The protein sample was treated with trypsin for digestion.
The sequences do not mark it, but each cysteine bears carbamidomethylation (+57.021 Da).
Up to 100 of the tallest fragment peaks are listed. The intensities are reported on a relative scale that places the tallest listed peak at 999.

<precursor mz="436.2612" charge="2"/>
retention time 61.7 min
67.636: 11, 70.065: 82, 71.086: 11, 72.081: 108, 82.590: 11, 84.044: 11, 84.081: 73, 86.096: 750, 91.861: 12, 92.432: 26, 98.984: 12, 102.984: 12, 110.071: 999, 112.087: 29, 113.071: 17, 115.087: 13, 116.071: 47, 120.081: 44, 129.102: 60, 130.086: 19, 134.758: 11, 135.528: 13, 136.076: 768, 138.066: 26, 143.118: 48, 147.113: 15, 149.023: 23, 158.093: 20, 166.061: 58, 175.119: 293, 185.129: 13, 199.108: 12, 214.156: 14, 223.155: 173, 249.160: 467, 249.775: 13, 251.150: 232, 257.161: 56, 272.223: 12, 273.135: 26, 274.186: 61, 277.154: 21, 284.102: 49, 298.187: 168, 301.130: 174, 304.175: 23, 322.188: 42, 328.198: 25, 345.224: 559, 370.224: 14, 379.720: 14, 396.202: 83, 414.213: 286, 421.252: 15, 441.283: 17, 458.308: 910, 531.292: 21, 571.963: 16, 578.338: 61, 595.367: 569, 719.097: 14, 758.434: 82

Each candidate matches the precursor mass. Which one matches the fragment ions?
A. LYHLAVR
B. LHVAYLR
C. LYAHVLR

A
Matched fragment ions of the b and y series: 10 for A, 5 for B and 6 for C.

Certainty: almost certain, 99%
Ions assigned:
110.071  imm H
458.308  y4+
136.076  imm Y
86.096  imm L/I
595.367  y5+
345.224  y3+
249.160  a2+
175.119  y1+
414.213  b3+
251.150  internal-HL
301.130  internal-YH
223.155  internal-HL-CO
298.187  y5++
72.081  imm V
396.202  b3-H2O+
758.434  y6+
578.338  y5-NH3+
274.186  y2+
257.161  y2-NH3+
322.188  internal-HLA
112.087  imm R-NH3
273.135  internal-YH-CO
328.198  y3-NH3+
277.154  b2+
158.093  y1-NH3+
441.283  y4-NH3+
421.252  internal-HLAV
379.720  y6++
185.129  internal-LA